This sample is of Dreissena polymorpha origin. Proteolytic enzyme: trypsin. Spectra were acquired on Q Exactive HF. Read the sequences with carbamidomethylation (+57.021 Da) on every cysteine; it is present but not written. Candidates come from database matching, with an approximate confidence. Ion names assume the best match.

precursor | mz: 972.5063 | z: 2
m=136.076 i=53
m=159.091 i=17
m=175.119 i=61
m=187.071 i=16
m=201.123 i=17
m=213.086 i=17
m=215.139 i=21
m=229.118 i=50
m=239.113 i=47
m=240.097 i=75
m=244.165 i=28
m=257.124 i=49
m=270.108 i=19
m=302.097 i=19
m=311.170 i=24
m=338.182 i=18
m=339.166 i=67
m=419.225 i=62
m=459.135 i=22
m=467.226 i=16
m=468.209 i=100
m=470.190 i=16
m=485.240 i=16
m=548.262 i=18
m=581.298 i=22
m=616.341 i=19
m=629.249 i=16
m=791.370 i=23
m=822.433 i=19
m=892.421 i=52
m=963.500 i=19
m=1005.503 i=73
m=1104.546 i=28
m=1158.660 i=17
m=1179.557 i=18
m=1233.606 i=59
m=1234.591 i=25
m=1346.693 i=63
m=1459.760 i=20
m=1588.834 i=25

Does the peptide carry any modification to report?
No.

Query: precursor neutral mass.
Multiplying (m/z − 1.00728) by 2 gives a neutral mass of 1942.998 Da.

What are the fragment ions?
y4 at 419.225; y5 at 548.262; y7 at 791.370; y8 at 892.421; y9 at 1005.503; y11 at 1233.606; y12 at 1346.693; y13 at 1459.760; y14 at 1588.834; b2 at 257.124; b4 at 485.240; b2-H2O at 239.113; b2-NH3 at 240.097; b3-H2O at 338.182; b3-NH3 at 339.166; b4-H2O at 467.226; b4-NH3 at 468.209; b5-NH3 at 581.298; b7-H2O at 822.433; p-H2O^2 at 963.500; int VE-CO at 201.123; int LT at 215.139; int VE at 229.118; W immonium at 159.091

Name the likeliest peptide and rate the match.
QQVELLEVLTGWESANK [confident]

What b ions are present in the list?
b2 and b4.

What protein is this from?
Phospholipid scramblase (DPMN_157694, A0A9D4ILA2), residues 101 to 117.

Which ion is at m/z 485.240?
m/z: 485.240 | Ion: b4 | Description: the first 4 residues (QQVE), charge 1+

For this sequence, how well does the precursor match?
The error is -1.0 ppm, given a calculated m/z of 972.5073.